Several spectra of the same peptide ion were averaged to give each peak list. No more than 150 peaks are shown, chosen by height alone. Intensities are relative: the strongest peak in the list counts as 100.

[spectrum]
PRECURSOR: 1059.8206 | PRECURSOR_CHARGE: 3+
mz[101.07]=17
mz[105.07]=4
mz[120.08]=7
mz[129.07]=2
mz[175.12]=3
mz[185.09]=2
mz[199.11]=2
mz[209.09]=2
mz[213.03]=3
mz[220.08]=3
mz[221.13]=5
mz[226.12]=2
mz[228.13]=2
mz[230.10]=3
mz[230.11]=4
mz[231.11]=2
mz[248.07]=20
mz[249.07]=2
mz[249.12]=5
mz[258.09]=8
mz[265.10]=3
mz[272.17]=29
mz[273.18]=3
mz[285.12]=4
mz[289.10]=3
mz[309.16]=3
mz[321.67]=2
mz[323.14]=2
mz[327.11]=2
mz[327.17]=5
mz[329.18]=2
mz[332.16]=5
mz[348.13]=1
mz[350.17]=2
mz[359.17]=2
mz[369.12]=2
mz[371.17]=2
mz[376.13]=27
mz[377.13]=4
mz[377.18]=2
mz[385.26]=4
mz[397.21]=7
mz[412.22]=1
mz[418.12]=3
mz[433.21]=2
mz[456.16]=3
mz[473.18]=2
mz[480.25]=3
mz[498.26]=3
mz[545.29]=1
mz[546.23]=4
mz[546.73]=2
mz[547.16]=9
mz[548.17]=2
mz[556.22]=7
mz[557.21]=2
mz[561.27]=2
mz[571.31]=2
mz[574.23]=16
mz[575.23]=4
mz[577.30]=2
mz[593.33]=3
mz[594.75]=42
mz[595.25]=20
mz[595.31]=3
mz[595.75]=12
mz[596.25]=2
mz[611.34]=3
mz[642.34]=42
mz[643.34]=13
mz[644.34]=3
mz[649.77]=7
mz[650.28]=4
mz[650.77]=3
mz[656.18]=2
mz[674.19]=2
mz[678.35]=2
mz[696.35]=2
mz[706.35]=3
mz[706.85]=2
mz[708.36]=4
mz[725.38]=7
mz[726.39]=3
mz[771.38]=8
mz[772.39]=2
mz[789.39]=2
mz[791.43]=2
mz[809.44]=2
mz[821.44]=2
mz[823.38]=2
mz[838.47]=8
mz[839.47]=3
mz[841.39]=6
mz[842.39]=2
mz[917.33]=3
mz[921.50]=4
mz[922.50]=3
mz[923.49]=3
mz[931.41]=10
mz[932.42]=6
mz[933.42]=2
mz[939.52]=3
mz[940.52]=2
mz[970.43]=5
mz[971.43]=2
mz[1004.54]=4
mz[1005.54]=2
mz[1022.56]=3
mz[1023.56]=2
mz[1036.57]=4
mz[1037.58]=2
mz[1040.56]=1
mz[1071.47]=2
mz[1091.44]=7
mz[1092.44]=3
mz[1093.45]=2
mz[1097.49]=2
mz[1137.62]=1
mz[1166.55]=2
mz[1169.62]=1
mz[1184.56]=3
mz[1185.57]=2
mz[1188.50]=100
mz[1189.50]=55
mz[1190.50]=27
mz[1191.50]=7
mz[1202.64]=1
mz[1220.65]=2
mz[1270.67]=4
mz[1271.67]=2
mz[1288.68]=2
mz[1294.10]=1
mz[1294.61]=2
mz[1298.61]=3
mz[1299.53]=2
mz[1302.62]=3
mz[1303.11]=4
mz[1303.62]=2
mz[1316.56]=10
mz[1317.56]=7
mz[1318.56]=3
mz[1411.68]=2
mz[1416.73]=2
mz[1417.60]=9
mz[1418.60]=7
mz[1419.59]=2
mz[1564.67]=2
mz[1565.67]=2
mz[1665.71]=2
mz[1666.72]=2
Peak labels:
101.07 → immonium Q
120.08 → immonium F
175.12 → y1
199.11 → PT internal
220.08 → a2
221.13 → TF-CO internal
226.12 → QP internal
228.13 → LN internal
230.10 → PC[+57.0215]-CO internal
230.11 → TQ internal
231.11 → TF-H2O internal
248.07 → b2
249.07 → b2 13C
249.12 → TF internal
258.09 → PC[+57.0215] internal
272.17 → y2
273.18 → y2 13C
289.10 → C[+57.0215]Q internal
309.16 → QPT-H2O internal
321.67 → y5^2+
327.17 → QPT internal
329.18 → TLN internal
332.16 → TTF-H2O internal
348.13 → a3
350.17 → TTF internal
359.17 → FTQ-H2O internal
371.17 → PC[+57.0215]L internal
376.13 → b3
377.13 → b3 13C
377.18 → FTQ internal
385.26 → y3
397.21 → PGLE internal
418.12 → PC[+57.0215]C[+57.0215] internal
456.16 → b4-NH3
473.18 → b4
498.26 → PGLET internal
545.29 → y4
546.23 → y8^2+
546.73 → y8^2+ 13C
547.16 → PC[+57.0215]C[+57.0215]E internal
548.17 → PC[+57.0215]C[+57.0215]E internal 13C
556.22 → b5-H2O
557.21 → b5-H2O 13C
574.23 → b5
575.23 → b5 13C
594.75 → y9^2+
595.25 → y9^2+ 13C
595.31 → PTPGLE internal
595.75 → y9^2+ 13C2
596.25 → y9^2+ 13C3
611.34 → PGLETL internal
642.34 → y5
643.34 → y5 13C
644.34 → y5 13C2
649.77 → y10-H2O^2+
650.28 → y10-H2O^2+ 13C
650.77 → y10-H2O^2+ 13C2
771.38 → y6
772.39 → y6 13C
823.38 → b8-H2O
841.39 → b8
842.39 → b8 13C
931.41 → y7
932.42 → y7 13C
933.42 → y7 13C2
970.43 → b9
971.43 → b9 13C
1071.47 → b10
1091.44 → y8
1092.44 → y8 13C
1093.45 → y8 13C2
1166.55 → b11-H2O
1184.56 → b11
1185.57 → b11 13C
1188.50 → y9
1189.50 → y9 13C
1190.50 → y9 13C2
1191.50 → y9 13C3
1294.10 → y22-NH3^2+
1294.61 → y22-NH3^2+ 13C
1298.61 → b12
1299.53 → y10-NH3
1302.62 → y22^2+
1303.11 → y22^2+ 13C
1303.62 → y22^2+ 13C2
1316.56 → y10
1317.56 → y10 13C
1318.56 → y10 13C2
1411.68 → b13
1417.60 → y11
1418.60 → y11 13C
1419.59 → y11 13C2
1564.67 → y12
1565.67 → y12 13C
1665.71 → y13
1666.72 → y13 13C
Best hit: SC[+57.0215]QPTPGLETLNLTTFTQPC[+57.0215]C[+57.0215]EPC[+57.0215]LPR
ID confidence: almost certain
Mods: carbamidomethylation on C2, carbamidomethylation on C20, carbamidomethylation on C21 and carbamidomethylation on C24
Elemental formula: C133H213N37O45S4
Share of listed intensity explained: 84%

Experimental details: organism=Homo sapiens. The data were collected using HCD fragmentation.